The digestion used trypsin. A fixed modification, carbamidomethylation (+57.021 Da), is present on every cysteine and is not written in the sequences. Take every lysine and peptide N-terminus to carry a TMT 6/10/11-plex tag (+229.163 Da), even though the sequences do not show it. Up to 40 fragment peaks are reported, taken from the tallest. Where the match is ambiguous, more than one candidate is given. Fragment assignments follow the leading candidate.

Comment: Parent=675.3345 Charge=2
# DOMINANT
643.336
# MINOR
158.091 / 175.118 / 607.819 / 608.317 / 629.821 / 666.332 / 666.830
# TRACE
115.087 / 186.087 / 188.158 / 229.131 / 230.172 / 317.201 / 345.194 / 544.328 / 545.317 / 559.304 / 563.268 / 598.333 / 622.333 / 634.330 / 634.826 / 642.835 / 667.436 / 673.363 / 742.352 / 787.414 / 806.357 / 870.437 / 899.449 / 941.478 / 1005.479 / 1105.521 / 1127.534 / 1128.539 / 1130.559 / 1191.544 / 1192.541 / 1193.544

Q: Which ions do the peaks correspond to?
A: {"175.118": "y1 +R", "544.328": "y5", "673.363": "y6 +E", "787.414": "y7 +N", "1005.479": "y9 +AM(+15.99)", "345.194": "b1 +D", "563.268": "b3 +AM(+15.99)", "806.357": "b5 +NE", "158.091": "y1-NH3", "229.131": "y2-NH3", "870.437": "y8-CH4SO", "941.478": "y9-CH4SO", "742.352": "b5-CH4SO", "317.201": "a1", "643.336": "parent-CH4SO++", "666.332": "parent-H2O++", "666.830": "parent-NH3++", "230.172": "intact tag"}

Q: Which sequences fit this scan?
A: DAM(+15.99)NEINAAR
Estimated probability: 99%
Competing matches: -

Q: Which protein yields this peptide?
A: PHB domain-containing protein (HaLaN_13128, A0A699Z286, Haematococcus lacustris), residues 159 to 168; number of other genes with the same peptide: 3.

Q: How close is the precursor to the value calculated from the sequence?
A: Since the calculated m/z is 675.3377, the error works out to -4.7 ppm.

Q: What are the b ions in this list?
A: b1, b3 and b5.